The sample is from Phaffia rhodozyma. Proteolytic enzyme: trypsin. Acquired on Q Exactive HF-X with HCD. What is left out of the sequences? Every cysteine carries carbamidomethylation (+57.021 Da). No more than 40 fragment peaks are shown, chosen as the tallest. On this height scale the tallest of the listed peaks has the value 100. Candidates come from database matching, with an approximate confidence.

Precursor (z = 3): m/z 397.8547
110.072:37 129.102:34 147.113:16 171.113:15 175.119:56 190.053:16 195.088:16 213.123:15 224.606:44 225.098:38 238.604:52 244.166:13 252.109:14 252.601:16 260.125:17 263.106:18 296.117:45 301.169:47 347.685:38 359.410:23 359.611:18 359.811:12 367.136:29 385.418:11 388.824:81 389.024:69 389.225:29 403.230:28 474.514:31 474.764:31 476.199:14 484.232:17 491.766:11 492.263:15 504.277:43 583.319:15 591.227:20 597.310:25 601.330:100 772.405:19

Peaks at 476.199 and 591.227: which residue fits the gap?
Delta = 115.028; match: aspartate (D) (residue mass 115.027).

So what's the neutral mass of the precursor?
The expression (m/z − 1.00728) × 3 evaluates to 1190.542 Da.

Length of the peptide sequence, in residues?
It contains 11 residues.

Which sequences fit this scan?
1. SHGGHDPTIDR | confident

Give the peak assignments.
{"immonium H": 110.072, "y1": 175.119, "int HG": 195.088, "b2": 225.098, "b5^2+": 238.604, "int HGG": 252.109, "b6^2+": 296.117, "y5^2+": 301.169, "int GGHD": 367.136, "y3": 403.230, "b5": 476.199, "y9^2+": 484.232, "y4": 504.277, "y5-H2O": 583.319, "b6": 591.227, "y5": 601.330}

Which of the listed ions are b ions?
b2, b5 and b6.